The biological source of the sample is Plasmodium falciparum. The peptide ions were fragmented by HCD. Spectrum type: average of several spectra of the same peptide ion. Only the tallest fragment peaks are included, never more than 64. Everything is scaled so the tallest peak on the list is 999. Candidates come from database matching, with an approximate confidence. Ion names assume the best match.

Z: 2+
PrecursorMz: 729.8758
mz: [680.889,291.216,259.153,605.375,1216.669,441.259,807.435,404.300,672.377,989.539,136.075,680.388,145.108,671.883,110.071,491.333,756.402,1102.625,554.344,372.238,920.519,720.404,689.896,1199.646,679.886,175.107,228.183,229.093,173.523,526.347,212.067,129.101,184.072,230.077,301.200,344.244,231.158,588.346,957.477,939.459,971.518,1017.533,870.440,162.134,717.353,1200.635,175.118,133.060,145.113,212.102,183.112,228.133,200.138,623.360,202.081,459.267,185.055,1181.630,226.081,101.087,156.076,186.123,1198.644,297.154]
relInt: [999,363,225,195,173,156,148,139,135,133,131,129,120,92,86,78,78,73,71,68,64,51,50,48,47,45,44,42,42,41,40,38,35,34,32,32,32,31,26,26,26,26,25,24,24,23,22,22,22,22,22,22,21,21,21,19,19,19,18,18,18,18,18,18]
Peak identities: 291.216: y1, 404.300: y2, 491.333: y3, 605.375: y4, 720.404: y5, 807.435: y6, 920.519: y7, 259.153: b1, 372.238: b2, 588.346: y4-NH3, 989.539: y8-H3PO4, 1102.625: y9-H3PO4, 441.259: b3-H3PO4, 554.344: b4-H3PO4, 756.402: b6-H3PO4, 870.440: b7-H3PO4, 957.477: b8-H3PO4, 231.158: a1, 344.244: a2, 680.889: parent-H3PO4 2+, 184.072: internal NS-H2O, 202.081: internal NS, 230.077: internal DN, 145.108: whole tag
Peptide call: [iTRAQ4plex]-NLS[Phospho]LSDNSLK[iTRAQ4plex] [very high, 99%]
Modified residues: an iTRAQ 4-plex tag on the N-terminus, phosphorylation on S3 and an iTRAQ 4-plex tag on K10 | Elemental formula: C53[13C]6H104N15[15N]2O23P | Intensity explained: 65% | Stretches of unproven order: none